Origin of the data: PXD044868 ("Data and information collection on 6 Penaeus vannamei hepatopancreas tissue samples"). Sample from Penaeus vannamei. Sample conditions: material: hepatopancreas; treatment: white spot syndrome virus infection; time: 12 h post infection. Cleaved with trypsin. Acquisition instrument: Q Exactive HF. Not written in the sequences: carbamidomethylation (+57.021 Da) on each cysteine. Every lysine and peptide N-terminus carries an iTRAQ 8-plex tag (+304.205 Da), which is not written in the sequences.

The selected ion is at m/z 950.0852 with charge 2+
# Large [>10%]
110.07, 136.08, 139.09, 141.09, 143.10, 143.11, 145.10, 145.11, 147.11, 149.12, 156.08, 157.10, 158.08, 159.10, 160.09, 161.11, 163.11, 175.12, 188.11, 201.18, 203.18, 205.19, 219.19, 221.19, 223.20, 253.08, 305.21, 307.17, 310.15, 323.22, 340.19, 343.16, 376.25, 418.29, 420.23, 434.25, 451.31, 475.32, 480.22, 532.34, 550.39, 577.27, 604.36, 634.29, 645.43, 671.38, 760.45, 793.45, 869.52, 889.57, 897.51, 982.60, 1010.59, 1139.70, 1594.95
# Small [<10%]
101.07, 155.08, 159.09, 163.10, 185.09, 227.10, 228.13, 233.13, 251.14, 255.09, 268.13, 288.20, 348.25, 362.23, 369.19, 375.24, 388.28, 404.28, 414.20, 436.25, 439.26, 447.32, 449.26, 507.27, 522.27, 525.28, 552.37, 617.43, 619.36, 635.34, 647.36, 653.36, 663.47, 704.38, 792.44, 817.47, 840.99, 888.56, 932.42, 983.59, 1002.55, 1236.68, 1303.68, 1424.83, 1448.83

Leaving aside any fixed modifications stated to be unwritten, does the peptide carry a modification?
No, none to report.

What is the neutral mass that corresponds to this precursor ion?
1898.156 Da; that is (m/z − 1.00728) times 2.

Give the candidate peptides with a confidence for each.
{"AVGIDHIPELVK": 0.99}

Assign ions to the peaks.
| m/z | ion |
|---|---|
| 110.07 | imm(H) |
| 340.19 | int(IPE) |
| 348.25 | a1 |
| 376.25 | b1 |
| 447.32 | a2 |
| 449.26 | b6++ |
| 451.31 | y1 |
| 475.32 | b2 |
| 532.34 | b3 |
| 550.39 | y2 |
| 617.43 | a4 |
| 619.36 | y8-NH3++ |
| 645.43 | b4 |
| 663.47 | y3 |
| 760.45 | b5 |
| 889.57 | y5 |
| 897.51 | b6 |
| 982.60 | a7 |
| 1010.59 | b7 |
| 1139.70 | y7 |
| 1236.68 | b9 |
| 1424.83 | y10 |
| 1448.83 | b11 |